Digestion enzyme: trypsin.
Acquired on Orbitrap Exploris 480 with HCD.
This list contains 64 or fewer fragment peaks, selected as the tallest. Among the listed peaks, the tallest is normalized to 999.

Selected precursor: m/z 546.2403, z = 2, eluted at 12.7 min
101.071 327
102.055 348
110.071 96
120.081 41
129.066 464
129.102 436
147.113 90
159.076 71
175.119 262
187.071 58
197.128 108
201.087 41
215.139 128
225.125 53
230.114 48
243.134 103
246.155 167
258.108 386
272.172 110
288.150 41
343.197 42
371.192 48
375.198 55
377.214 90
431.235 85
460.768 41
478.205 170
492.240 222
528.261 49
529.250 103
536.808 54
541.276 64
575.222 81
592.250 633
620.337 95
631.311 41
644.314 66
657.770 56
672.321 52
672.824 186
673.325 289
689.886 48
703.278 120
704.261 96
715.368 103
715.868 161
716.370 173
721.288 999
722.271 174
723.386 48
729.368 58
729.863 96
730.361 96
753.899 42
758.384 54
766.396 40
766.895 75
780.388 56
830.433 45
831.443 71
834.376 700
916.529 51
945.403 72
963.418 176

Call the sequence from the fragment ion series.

Neutral precursor mass: 1090.466 Da, from m/z 546.2403 at charge 2+.

Reading the y ions from the C-terminus, with water plus a proton (19.018) as the start:
y1 175.119: +156.101 = R
y2 246.155: +71.036 = A
y3 375.198: +129.043 = E
y4 478.205: +103.007 = C
y5 592.250: +114.045 = N
y6 721.288: +129.038 = E
y7 834.376: +113.088 = L/I
y8 963.418: +129.042 = E
Last y ion to MH+: 128.06 = a gap, perhaps Q, or A + G

Stepping through the b ions from the N-terminus, beginning from a proton (1.007):
b 129.066: +128.059 = a gap, perhaps Q, or A + G
b 258.108: +129.042 = E
b 371.192: +113.084 = L/I

What the steps support is {128.059}ELENCEAR; they leave the rest open. Each L may be isoleucine.

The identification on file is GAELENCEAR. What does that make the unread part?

GA weighs 128.059, for the gap of 128.059.
The peptide's calculated mass is 1090.471 Da.

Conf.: 90%
Peaks accounted for: y6 721.288 | y7 834.376 | y5 592.250 | b2 129.066 | b3 258.108 | Imm-E 102.055 | a2 101.071 | y1 175.119 | y8 963.418 | y4 478.205 | y2 246.155 | int. EL-CO 215.139 | y6-H2O 703.278 | int. EL 243.134 | y6-NH3 704.261 | y5-NH3 575.222 | y8-H2O 945.403 | y3 375.198 | int. EL-H2O 225.125 | b4 371.192 | a3 230.114 | a4 343.197 | int. AE 201.087